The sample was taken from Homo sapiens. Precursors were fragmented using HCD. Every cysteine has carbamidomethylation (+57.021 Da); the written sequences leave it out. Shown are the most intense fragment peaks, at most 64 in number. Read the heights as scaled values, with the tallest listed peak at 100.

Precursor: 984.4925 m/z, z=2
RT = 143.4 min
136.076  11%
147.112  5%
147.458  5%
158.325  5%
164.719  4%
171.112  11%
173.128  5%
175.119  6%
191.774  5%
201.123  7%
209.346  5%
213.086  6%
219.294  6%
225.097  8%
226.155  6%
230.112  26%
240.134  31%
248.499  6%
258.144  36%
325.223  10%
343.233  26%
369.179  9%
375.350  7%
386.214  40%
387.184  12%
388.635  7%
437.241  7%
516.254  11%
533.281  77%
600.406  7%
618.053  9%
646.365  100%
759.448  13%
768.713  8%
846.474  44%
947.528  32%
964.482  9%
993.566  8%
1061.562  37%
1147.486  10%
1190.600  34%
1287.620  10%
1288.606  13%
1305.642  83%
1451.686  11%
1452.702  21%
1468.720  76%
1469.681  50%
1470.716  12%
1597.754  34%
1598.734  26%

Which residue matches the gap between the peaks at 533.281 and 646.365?
The difference is 113.084, which corresponds to leucine or isoleucine (L/I), residue mass 113.084.

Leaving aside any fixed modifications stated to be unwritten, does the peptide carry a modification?
No, none to report.

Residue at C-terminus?
Asparagine [N].

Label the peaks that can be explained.
230.11: y2
386.21: y3
533.28: y4
646.37: y5
759.45: y6
846.47: y7
947.53: y8
1061.56: y9
1305.64: y11
1597.75: y13
171.11: b2
258.14: b3
213.09: y2-NH3
516.25: y4-NH3
1287.62: y11-H2O
1288.61: y11-NH3
1451.69: y12-NH3
240.13: b3-H2O
173.13: int(SL-CO)
201.12: int(SL)
387.18: int(GSLE)
136.08: Y immonium

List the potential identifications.
LGSLEYDENTSIIFRPN - 0.99